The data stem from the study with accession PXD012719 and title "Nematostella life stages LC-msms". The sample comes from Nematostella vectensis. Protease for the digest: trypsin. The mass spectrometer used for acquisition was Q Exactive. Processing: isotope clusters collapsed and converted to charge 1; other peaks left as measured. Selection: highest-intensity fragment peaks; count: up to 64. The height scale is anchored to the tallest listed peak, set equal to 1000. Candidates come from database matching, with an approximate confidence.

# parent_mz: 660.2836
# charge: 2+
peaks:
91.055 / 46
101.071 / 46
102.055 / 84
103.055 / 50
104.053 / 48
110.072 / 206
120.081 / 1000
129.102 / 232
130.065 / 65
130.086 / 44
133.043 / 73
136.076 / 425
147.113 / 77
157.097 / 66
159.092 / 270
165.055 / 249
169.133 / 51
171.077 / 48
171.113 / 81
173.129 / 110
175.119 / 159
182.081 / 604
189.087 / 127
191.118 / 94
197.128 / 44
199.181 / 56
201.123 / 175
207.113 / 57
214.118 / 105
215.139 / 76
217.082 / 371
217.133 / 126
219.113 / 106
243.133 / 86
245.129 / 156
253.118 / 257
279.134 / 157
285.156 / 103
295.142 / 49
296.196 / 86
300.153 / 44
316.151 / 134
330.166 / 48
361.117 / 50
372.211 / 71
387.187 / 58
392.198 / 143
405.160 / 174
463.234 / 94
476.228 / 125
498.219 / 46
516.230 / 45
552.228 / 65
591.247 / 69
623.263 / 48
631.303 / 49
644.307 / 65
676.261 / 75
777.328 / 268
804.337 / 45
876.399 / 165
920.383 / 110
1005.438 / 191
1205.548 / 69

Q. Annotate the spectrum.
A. y(1) +Y 182.08; y(2) +A 253.12; y(5) +PFF 644.31; y(6) +C[+57.0215] 804.34; b(2) +SE 217.08; b(3) +V 316.15; b(4) +A 387.19; b(5) +E 516.23; b(6) +C[+57.0215] 676.26; b(8) +PF 920.38; b(5)-H2O 498.22; a(2) 189.09; internal-EVA 300.15; internal-AEC[+57.0215] 361.12; internal-PFF 392.20; internal-C[+57.0215]PF 405.16; internal-PFFA 463.23; internal-C[+57.0215]PFF 552.23; immonium E 102.06; immonium F 120.08; immonium C(cam) 133.04; immonium Y 136.08

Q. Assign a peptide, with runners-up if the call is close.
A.
#1 SEVAEC[+57.0215]PFFAY (secure, 99%)